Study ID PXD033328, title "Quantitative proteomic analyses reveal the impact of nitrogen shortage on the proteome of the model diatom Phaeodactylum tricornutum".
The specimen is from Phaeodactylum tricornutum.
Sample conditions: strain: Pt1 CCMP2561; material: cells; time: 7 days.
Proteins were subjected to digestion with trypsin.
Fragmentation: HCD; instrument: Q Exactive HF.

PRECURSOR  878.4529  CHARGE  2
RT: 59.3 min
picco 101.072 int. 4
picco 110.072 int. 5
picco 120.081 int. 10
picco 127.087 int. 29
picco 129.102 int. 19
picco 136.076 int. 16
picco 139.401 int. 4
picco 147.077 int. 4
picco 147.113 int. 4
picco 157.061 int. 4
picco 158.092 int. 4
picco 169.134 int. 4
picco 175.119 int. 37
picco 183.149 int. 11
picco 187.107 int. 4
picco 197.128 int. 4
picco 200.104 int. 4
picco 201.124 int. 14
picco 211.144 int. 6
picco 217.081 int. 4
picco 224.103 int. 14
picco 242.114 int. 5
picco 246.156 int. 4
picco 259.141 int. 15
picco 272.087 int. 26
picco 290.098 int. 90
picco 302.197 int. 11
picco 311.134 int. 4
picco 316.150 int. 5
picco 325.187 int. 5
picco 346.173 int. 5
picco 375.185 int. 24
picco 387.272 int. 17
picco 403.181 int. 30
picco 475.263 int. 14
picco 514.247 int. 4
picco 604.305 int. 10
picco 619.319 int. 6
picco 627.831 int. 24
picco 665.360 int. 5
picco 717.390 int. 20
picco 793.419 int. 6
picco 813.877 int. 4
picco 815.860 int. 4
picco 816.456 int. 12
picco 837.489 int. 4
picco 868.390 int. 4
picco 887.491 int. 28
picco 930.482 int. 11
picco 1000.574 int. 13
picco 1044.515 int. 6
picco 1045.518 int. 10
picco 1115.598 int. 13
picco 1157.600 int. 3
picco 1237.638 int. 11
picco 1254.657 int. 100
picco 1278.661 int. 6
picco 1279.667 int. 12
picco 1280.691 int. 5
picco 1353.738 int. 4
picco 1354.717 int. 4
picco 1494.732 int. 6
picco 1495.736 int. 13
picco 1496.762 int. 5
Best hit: SSDLVPLNHQYDVLR
Conf.: firm, 99%
Mods: none; Cleavages seen: 10 of 14; Organism: Phaeodactylum tricornutum; Order not fixed by the main ion series: S1-D3, Y11-D12, V13-L14
Peaks accounted for: [(175.119, "y(1)"), (387.272, "y(3)"), (665.360, "y(5)"), (793.419, "y(6)"), (930.482, "y(7)"), (1044.515, "y(8)"), (1157.600, "y(9)"), (1254.657, "y(10)"), (627.831, "y(10)++"), (1353.738, "y(11)"), (290.098, "b(3)"), (403.181, "b(4)"), (158.092, "y(1)-NH3"), (514.247, "y(8)-NH3++"), (1237.638, "y(10)-NH3"), (619.319, "y(10)-NH3++"), (157.061, "b(2)-H2O"), (272.087, "b(3)-H2O"), (147.077, "a(2)"), (375.185, "a(4)"), (169.134, "internal VP-CO"), (183.149, "internal PL-CO"), (197.128, "internal VP"), (211.144, "internal PL"), (316.150, "internal SDL"), (325.187, "internal PLN"), (101.072, "immonium Q"), (110.072, "immonium H"), (136.076, "immonium Y")]